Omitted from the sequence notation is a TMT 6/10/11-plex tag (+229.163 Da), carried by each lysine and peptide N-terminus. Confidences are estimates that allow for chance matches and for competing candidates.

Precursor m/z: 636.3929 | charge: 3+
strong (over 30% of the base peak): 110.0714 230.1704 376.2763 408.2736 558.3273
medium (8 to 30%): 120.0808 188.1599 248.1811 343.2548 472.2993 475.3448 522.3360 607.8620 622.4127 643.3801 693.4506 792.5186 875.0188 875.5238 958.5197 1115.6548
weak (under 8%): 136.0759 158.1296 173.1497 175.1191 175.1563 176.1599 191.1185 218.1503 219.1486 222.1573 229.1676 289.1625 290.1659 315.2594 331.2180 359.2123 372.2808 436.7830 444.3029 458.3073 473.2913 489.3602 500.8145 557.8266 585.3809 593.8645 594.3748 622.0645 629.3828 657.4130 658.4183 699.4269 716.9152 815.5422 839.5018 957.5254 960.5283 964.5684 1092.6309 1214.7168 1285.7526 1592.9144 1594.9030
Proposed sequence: LKDGAGDVAFVK
Conf.: 99%
Modified residues: only the fixed ones | Theoretical neutral mass: 1906.1496 Da | Share of listed intensity explained: 67% | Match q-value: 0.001 | Protein's organism: Homo sapiens | Neutral mass: 1906.157 Da | Specificity: one end was not made by the enzyme | Order taken from the database: K2-D3
Fragment ions: 120.0808 Imm-F; 230.1704 whole tag; 315.2594 a1; 343.2548 b1; 376.2763 y1; 408.2736 b3^2+; 436.7830 b4^2+; 472.2993 b5^2+; 473.2913 internal KD; 475.3448 y2; 500.8145 b6^2+; 558.3273 b7^2+; 607.8620 b8^2+; 622.4127 y3; 643.3801 b9^2+; 693.4506 y4; 716.9152 b10^2+; 792.5186 y5; 815.5422 b3; 964.5684 y7; 1092.6309 y9; 1115.6548 b7; 1214.7168 b8; 1285.7526 b9

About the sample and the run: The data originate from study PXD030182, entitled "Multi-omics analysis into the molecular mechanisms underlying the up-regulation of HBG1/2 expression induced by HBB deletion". Species: Homo sapiens. Sample conditions: strain: HUDEP2; material: cells; mixed conditions: wild type and HBB knockout. Cleavage enzyme: trypsin. Setup: LTQ Orbitrap, HCD.